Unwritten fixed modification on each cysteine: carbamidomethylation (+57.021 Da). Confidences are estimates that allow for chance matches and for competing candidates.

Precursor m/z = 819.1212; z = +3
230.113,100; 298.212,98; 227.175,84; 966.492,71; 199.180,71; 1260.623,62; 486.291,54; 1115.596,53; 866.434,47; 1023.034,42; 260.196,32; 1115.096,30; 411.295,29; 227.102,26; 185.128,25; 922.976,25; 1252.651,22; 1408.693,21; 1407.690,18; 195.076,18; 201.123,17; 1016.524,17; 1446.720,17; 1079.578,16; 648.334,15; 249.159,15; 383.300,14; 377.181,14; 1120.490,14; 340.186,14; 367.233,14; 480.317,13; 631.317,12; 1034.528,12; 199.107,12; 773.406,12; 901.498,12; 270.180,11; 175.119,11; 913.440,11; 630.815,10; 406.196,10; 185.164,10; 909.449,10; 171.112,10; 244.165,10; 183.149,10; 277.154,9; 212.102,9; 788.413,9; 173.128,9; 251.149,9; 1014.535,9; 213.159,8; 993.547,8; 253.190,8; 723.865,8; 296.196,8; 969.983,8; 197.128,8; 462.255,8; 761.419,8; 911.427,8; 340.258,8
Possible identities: {"LLALLSLGEVGHHVDLSSQPELK": "99%"}
Modified residues: none
Molecular formula: C110H183N29O34
Calculated monoisotopic mass: 2454.3482 Da
Explained intensity: 62%
Taxon: Sparus aurata
Residues whose order the peaks leave open: G8-E9, G11-H12, S17-Q19, P20-E21, L22-K23
Assignments: 171.112 int LG, 173.128 int LS-CO, 185.128 int LA, 199.107 int PE-CO, 199.180 a2, 201.123 int LS, 227.102 int PE, 227.175 b2, 260.196 y2, 298.212 b3, 340.186 int PEL, 383.300 a4, 411.295 b4, 486.291 y4, 723.865 y13²⁺, 773.406 y14²⁺, 788.413 y7, 866.434 y16²⁺, 901.498 y8, 922.976 y17²⁺, 966.492 y18²⁺, 1016.524 y9, 1023.034 y19²⁺, 1079.578 y20²⁺, 1115.096 y21²⁺, 1115.596 y10, 1252.651 y11, 1446.720 y13

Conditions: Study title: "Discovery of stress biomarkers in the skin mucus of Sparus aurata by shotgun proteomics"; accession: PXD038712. In terms of species, the sample is from Sparus aurata. Recorded for this sample: material: skin mucus; treatment: hypoxia. enzyme=trypsin. Measurements were performed with Q Exactive as the instrument.